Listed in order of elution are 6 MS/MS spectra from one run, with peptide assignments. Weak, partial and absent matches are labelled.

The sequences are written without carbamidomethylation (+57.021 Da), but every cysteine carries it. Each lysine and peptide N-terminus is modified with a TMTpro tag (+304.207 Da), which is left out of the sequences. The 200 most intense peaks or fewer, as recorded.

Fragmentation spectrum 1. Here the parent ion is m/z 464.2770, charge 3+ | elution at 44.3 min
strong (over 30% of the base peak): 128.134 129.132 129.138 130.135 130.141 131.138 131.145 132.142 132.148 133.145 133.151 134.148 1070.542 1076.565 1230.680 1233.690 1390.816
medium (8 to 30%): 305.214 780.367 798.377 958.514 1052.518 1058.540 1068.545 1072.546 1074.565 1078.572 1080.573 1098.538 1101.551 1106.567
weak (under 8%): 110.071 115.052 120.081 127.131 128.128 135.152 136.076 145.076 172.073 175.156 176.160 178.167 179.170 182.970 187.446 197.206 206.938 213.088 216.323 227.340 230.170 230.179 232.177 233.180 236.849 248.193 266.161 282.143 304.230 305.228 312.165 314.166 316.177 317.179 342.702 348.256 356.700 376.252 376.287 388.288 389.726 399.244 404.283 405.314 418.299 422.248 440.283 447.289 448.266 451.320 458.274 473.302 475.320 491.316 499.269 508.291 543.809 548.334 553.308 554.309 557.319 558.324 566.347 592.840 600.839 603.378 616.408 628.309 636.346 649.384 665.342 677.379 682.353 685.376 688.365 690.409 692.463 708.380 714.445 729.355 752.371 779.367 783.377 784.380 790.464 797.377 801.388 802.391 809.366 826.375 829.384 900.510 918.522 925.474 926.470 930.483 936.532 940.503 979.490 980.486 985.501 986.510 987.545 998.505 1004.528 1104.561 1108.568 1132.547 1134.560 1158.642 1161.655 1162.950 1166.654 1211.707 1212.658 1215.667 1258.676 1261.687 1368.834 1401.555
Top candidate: unidentified

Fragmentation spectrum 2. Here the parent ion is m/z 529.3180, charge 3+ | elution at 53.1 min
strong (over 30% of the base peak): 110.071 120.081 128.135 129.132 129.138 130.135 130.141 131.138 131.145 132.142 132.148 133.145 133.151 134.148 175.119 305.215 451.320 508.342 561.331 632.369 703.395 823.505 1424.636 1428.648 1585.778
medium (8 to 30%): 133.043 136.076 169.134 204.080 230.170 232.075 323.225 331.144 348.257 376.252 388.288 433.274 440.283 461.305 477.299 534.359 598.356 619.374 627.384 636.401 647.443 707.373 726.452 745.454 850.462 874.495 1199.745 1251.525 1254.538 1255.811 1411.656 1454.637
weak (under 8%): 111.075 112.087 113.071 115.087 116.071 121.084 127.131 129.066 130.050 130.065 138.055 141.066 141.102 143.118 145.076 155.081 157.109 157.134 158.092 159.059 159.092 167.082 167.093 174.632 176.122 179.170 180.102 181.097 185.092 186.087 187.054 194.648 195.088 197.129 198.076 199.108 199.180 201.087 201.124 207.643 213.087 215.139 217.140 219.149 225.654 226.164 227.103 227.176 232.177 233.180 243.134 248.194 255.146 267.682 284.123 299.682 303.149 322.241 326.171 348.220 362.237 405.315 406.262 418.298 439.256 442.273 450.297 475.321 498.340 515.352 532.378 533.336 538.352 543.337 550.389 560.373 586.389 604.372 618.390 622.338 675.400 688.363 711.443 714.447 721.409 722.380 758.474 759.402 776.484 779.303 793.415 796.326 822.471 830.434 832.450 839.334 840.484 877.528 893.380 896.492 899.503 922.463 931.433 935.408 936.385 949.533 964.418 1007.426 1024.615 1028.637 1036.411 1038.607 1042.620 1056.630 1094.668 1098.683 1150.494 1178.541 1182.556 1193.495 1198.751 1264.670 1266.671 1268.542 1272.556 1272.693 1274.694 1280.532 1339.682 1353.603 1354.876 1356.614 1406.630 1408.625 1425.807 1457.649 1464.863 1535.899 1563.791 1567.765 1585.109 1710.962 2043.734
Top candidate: QQALELM[Oxidation]K via the M+1 peak
Probability: 90%
Explained peaks:
ion	m/z
reporter	127.131
reporter	128.135
reporter	129.132
reporter	129.138
reporter	130.135
reporter	130.141
reporter	131.138
reporter	131.145
reporter	132.142
reporter	132.148
reporter	133.145
reporter	133.151
reporter	134.148
y1++	226.164
y2-CH4SO++	267.682
y2++	299.682
cleaved tag	305.215
b1	433.274
y1	451.320
a2	533.336
y2-CH4SO	534.359
b2	561.331
y2	598.356
a3	604.372
b3	632.369
y3-CH4SO	647.443
y3	711.443
b4	745.454
y4-CH4SO	776.484
y4-H2O	822.471
y4	840.484
b5	874.495

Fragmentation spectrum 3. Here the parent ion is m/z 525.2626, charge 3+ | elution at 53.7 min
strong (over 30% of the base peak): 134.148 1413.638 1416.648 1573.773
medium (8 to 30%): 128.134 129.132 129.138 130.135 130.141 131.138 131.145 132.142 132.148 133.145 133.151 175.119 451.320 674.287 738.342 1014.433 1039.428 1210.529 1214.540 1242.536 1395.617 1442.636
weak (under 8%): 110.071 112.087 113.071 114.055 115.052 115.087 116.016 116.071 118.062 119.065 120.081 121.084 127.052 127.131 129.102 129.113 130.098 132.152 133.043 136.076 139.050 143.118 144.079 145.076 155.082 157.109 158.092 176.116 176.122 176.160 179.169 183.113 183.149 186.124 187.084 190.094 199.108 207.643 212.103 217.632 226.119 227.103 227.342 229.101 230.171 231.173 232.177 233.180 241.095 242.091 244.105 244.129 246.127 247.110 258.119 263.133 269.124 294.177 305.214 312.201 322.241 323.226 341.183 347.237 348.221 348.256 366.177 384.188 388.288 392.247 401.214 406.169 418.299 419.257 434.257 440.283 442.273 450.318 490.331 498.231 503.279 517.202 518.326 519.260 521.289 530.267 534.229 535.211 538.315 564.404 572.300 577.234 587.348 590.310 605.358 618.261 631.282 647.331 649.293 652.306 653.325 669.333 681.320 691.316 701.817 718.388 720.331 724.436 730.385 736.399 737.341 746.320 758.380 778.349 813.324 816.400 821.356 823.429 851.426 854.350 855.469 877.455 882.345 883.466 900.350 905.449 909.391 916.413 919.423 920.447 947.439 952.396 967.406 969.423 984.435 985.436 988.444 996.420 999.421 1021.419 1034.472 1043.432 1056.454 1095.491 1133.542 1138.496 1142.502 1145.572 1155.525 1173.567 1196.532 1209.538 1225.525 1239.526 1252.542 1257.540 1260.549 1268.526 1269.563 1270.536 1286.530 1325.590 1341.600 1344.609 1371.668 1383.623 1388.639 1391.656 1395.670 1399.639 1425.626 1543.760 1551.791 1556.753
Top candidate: no confident match

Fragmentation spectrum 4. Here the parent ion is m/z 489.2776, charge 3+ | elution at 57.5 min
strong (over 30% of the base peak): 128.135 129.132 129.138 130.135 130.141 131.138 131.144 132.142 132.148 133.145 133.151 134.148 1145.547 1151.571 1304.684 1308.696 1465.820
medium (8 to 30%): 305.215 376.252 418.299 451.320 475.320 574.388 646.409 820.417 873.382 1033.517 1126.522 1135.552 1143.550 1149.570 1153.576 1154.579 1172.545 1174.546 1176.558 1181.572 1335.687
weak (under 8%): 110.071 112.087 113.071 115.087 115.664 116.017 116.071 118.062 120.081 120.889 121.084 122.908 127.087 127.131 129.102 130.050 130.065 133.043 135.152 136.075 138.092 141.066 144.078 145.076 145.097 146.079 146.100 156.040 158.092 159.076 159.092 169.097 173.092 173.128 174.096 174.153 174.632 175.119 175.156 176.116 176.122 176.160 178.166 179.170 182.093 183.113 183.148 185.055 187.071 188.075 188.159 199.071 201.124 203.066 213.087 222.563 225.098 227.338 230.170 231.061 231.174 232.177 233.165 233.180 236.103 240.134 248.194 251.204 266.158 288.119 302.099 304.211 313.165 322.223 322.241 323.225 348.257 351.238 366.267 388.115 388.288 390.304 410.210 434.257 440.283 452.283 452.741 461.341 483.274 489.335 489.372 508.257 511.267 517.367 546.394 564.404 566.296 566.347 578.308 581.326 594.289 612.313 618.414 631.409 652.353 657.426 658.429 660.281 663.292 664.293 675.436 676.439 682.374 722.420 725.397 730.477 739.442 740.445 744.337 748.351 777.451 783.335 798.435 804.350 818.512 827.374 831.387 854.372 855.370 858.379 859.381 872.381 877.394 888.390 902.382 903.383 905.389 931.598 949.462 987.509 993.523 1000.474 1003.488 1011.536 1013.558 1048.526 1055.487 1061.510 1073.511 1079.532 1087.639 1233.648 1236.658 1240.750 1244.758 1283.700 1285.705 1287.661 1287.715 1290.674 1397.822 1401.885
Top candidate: LVEMSEK, carrying a sodium ion in place of a proton (+21.982 Da) at an undetermined site
Probability: 30%
Explained peaks:
ion	m/z
reporter	127.131
reporter	128.135
reporter	129.132
reporter	129.138
reporter	130.135
reporter	130.141
reporter	131.138
reporter	131.144
reporter	132.142
reporter	132.148
reporter	133.145
reporter	133.151
reporter	134.148
reporter	135.152
cleaved tag	305.215
a1	390.304
b1	418.299
y1	451.320
precursor-H2O+++	483.274
b2	517.367
a3	618.414
b3	646.409
b4	777.451
y4	820.417
y5	949.462
y6	1048.526
precursor	1465.820

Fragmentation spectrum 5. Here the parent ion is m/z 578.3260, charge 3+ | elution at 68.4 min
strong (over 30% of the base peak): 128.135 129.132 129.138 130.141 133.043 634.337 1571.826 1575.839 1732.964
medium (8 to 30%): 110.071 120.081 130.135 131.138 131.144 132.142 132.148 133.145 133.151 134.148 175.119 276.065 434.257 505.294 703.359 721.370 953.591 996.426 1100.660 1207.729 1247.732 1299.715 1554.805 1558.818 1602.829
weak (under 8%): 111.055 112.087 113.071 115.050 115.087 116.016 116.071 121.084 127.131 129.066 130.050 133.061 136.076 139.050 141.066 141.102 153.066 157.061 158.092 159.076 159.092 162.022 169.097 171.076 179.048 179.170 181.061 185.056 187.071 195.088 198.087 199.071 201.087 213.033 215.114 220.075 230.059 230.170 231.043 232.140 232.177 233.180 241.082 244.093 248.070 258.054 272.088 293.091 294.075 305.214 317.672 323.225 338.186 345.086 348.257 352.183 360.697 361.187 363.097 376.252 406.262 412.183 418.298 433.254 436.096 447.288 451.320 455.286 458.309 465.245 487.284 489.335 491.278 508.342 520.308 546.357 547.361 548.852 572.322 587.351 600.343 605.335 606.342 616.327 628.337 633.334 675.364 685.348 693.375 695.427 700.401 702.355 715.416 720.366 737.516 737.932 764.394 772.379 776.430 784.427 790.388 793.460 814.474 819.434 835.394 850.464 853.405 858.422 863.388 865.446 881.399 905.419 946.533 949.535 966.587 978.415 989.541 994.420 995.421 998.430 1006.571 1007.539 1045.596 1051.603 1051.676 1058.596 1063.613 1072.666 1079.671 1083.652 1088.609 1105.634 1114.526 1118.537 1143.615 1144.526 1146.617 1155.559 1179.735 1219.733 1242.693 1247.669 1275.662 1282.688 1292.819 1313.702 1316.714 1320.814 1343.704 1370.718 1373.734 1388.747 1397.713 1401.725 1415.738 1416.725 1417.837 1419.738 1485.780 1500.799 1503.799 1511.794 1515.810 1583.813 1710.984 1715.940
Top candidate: EGHVGLVQELLGR plus a sodium ion in place of a proton (+21.982 Da), site not determined
Probability: 40%
Explained peaks:
ion	m/z
imm. H	110.071
imm. R-NH3	112.087
reporter	127.131
reporter	128.135
reporter	129.132
reporter	129.138
reporter	130.135
reporter	130.141
reporter	131.138
reporter	131.144
reporter	132.142
reporter	132.148
reporter	133.145
reporter	133.151
reporter	134.148
y1-NH3	158.092
y1	175.119
y2-NH3	215.114
y2	232.140
cleaved tag	305.214
a1	406.262
b1	434.257
y4	458.309
b2	491.278
precursor-H2O+++	572.322
a3	600.343
b3	628.337
y6-NH3	720.366
b5	784.427
y7-NH3	819.434
y9-NH3	989.541
y9	1006.571
y10-NH3	1088.609
y10	1105.634
y11	1242.693
a9	1247.669
b9	1275.662
y12-NH3	1282.688
y12	1299.715
b10	1388.747
precursor	1732.964

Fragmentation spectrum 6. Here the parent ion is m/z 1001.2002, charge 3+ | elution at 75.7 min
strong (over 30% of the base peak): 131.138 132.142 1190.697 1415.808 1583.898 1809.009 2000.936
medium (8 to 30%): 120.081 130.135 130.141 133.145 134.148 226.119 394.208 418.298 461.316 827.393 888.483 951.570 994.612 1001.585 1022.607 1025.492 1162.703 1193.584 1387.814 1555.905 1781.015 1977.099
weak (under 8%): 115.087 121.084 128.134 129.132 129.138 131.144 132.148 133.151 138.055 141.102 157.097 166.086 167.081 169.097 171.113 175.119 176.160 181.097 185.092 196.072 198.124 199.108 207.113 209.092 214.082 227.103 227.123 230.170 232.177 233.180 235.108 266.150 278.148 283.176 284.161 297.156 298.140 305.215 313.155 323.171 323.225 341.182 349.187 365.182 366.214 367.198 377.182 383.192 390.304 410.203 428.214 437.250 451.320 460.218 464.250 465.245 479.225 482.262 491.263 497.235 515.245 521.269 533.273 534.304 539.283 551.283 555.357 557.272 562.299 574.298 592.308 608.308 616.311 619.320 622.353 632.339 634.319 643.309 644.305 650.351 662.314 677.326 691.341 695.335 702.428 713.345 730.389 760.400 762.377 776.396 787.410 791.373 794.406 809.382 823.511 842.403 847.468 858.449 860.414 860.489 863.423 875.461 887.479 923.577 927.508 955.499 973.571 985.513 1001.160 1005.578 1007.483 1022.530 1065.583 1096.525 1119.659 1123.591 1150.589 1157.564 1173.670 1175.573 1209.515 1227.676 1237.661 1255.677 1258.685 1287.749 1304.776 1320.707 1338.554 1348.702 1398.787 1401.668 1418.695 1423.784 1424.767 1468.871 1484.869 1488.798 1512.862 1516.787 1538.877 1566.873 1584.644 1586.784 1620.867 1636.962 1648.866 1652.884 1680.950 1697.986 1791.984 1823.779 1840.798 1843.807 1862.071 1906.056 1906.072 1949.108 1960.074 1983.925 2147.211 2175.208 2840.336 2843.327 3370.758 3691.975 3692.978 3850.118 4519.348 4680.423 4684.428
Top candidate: RPPPAQAPAPQPAPQPAPTPSVGSSFF
Probability: 99%
Explained peaks:
ion	m/z
imm. F	120.081
imm. F iso1	121.084
reporter	128.134
reporter	129.132
reporter	129.138
reporter	130.135
reporter	130.141
reporter	131.138
reporter	131.144
reporter	132.142
reporter	132.148
reporter	133.145
reporter	133.151
reporter	134.148
PA-CO internal	141.102
VG internal	157.097
y1	166.086
PS-H2O internal	167.081
PA internal	169.097
PT-CO internal	171.113
PT-H2O internal	181.097
PS internal	185.092
PQ-CO internal	198.124
PT internal	199.108
SF-CO internal	207.113
PQ internal	226.119
PQ internal iso1	227.123
SF internal	235.108
PPA internal	266.150
PSV internal	284.161
PAQ internal	297.156
cleaved tag	305.215
y2	313.155
PQP internal	323.171
PSVG internal	341.182
PAPT internal	367.198
PTPS internal	383.192
PPAQ internal	394.208
PSVGS internal	428.214
b1	461.316
PAPTP internal	464.250
PPAQA internal	465.245
PTPSV internal	482.262
PPPAQ internal	491.263
PSVGSS internal	515.245
PTPSVG internal	539.283
PAPTPS internal	551.283
PPPAQA internal	562.299
PQPAPT internal	592.308
PQPAPQ internal	619.320
y6	643.309
y8-H2O	809.382
b5	823.511
y8	827.393
a6	923.577
b6	951.570
a7	994.612
b7-NH3	1005.578
y10-H2O	1007.483
b7	1022.607
y10	1025.492
y11	1096.525
b8	1119.659
a9	1162.703
b9-NH3	1173.670
y12-H2O	1175.573
b9	1190.697
y12	1193.584
b10	1287.749
a11	1387.814
b11-NH3	1398.787
y14-NH3	1401.668
b11	1415.808
y14	1418.695
a12	1484.869
b12	1512.862
a13	1555.905
b13-NH3	1566.873
b13	1583.898
y16	1586.784
b14	1680.950
a15	1781.015
b15-NH3	1791.984
b15	1809.009
b16	1906.056
a17	1949.108
b17-NH3	1960.074
b17	1977.099
a19	2147.211
b19	2175.208

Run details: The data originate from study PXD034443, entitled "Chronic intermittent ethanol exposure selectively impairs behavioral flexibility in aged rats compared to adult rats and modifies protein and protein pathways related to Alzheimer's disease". Source species: Rattus norvegicus. Conditions of this sample: material: hippocampus; time: aged (70 weeks old at start); tmt mix: ethanol gavage and water gavage rats; fraction: 4. Enzyme used for proteolysis: trypsin. MS used: Q Exactive HF.